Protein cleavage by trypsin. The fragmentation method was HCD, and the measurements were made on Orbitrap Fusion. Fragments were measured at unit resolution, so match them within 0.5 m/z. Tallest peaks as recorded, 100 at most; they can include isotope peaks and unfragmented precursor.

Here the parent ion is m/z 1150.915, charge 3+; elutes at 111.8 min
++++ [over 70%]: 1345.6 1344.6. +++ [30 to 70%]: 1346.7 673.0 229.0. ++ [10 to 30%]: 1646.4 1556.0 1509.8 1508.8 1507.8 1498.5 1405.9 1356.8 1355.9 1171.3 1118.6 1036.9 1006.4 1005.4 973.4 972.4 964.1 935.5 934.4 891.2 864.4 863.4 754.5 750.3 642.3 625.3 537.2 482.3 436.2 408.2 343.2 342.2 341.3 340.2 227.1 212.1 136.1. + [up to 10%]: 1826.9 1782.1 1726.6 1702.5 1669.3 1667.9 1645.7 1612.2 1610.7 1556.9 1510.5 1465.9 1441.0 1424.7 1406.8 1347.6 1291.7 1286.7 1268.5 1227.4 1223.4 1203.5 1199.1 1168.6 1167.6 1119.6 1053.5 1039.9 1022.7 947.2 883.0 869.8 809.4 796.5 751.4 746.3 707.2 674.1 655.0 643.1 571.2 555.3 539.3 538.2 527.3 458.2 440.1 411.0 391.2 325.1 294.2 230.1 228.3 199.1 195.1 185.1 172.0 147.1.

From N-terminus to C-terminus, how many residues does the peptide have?
30 residues in total.

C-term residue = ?
Residue: lysine (K).

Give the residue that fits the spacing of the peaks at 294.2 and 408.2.
The difference is 114.0, which corresponds to asparagine (N), residue mass 114.0.

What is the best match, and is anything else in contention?
NNLDNAVEQLRQITGNYYPELAALNVENFK (high, 99%)

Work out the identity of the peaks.
  1344.6 y12
  1345.6 y12+i
  229.0 b2
  673.0 y12²⁺
  934.4 y8
  1005.4 y9
  342.2 b3
  750.3 y6
  863.4 y7
  1508.8 b13
  537.2 y4
  642.3 b6
  972.4 b17²⁺ or y17²⁺
  1509.8 b13+i
  1006.4 y9+i
  408.2 y3
  212.1 b2-NH3
  935.5 y8+i
  1118.6 y10
  891.2 b16²⁺
  625.3 b6-NH3 or b11-H2O²⁺
  754.5 y13²⁺
  1507.8 y13
  1355.9 y23²⁺
  136.1 imm(Y)
  1119.6 y10+i
  325.1 b3-NH3
  643.1 b6+i
  751.4 y6+i
  1669.3 y29²⁺
  440.1 b4-NH3
  391.2 y3-NH3
  147.1 y1
  538.2 y4+i
  1441.0 y25²⁺
  571.2 b5
  294.2 y2
  1227.4 y21²⁺